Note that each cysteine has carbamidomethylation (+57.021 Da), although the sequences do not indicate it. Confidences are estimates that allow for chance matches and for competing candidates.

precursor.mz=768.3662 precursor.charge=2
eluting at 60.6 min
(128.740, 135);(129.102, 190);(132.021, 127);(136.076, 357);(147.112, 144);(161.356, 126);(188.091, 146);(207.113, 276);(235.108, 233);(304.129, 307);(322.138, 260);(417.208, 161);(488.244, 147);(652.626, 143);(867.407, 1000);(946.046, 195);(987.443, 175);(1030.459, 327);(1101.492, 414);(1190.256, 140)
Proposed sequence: AYSIAYPENHSQR
Conf.: 0.90
Modified residues: none
Formula: C67H98N20O22
Calculated monoisotopic mass: 1534.7165 Da
Intensity explained: 70%
Measured neutral mass: 1534.718 Da
Residues whose order the peaks leave open: A1-Y2, P7-R13
Fragment assignments:
Imm-Y: 136.076
a2: 207.113
b2: 235.108
b3-H2O: 304.129
b3: 322.138
b4-H2O: 417.208
b5-H2O: 488.244
y7: 867.407
y8: 1030.459
y9: 1101.492

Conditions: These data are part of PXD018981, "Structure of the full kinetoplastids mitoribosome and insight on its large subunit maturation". Species listed for the study: Leishmania tarentolae and Trypanosoma cruzi cruzi. Cryo-EM study of mitoribosomes purified from the kinetoplastid parasites Leishmania tarentolae and Trypanosoma cruzi. Proteomics of the purified mitoribosome samples identifies their protein composition. The two species are analysed separately, without a treatment comparison. Digestion was done with trypsin. The measurements were made on Q Exactive.